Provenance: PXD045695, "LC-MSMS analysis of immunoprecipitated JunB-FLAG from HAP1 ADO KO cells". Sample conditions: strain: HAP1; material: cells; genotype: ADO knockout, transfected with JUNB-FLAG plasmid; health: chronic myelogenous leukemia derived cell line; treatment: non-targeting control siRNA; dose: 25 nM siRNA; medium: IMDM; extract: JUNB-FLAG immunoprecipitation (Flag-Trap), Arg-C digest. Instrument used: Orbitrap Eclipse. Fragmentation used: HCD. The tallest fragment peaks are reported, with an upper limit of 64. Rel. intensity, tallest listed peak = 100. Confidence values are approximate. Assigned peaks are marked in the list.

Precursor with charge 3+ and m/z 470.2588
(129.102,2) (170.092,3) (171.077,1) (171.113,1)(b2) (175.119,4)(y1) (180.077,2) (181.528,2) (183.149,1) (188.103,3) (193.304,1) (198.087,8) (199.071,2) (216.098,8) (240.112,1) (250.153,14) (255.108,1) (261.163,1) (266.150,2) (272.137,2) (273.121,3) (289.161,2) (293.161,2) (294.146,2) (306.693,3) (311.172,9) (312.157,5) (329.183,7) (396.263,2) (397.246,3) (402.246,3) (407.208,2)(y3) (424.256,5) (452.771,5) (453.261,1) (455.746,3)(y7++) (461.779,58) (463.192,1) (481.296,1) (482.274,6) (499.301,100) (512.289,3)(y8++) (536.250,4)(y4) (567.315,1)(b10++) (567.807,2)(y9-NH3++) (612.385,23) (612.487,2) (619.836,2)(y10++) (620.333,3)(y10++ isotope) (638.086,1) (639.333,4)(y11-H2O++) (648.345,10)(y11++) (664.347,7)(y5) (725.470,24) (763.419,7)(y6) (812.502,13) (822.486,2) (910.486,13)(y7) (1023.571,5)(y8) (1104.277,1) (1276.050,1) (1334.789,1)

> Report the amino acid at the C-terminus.
It is arginine (R).

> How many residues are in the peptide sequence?
Residue count: 12.

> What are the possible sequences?
LGSQIFVKEMTR
P(correct): 99%
Looks chimeric with: QSLLPINR (2+, m/z 470.78): 216.098 b2; 289.161 y2; 329.183 b3; 402.246 y3; 499.301 y4; 612.385 y5; 725.470 y6; 812.502 y7